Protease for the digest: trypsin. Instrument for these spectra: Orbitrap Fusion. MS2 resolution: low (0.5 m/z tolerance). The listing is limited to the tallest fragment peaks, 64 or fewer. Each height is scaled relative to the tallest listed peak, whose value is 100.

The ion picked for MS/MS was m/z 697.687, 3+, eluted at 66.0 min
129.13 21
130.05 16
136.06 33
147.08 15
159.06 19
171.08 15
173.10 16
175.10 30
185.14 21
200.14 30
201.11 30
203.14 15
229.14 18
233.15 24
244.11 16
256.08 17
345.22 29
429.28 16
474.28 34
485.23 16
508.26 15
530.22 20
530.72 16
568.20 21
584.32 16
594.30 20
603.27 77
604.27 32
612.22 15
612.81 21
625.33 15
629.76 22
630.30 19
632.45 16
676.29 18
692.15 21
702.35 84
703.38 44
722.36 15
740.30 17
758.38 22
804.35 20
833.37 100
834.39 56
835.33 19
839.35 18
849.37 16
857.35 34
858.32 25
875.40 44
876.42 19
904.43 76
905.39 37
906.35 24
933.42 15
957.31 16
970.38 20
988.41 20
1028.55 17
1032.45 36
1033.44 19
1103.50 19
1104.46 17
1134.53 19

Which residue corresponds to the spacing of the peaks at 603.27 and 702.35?
That is a gap of 99.08, so it matches valine (V) (residue mass 99.07).

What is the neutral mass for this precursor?
2090.039 Da, obtained as 3 × (m/z − 1.00728).

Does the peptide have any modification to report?
No, there is none to report.

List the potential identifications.
AGDGTTTATVLAQAMVEEGLR
Assignment confidence: near certain, 99%

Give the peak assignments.
129.13 b(2); 173.10 y(3)++; 175.10 y(1); 244.11 b(3); 345.22 y(3); 429.28 b(10)-H2O++; 474.28 y(4); 530.22 b(12)++; 594.30 b(13)++; 603.27 y(5); 629.76 b(14)++; 702.35 y(6); 703.38 y(6) iso1; 758.38 b(9)-H2O; 833.37 y(7); 834.39 y(7) iso1; 857.35 b(10)-H2O; 875.40 b(10); 876.42 b(10) iso1; 904.43 y(8); 905.39 y(8) iso1; 988.41 b(11); 1032.45 y(9); 1033.44 y(9) iso1; 1103.50 y(10); 1104.46 y(10) iso1

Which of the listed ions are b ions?
b2, b3, b10, b11, b12, b13 and b14.

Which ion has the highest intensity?
The peak at m/z 833.37 is assigned to y(7), which represents the last 7 residues (MVEEGLR), charge 1+.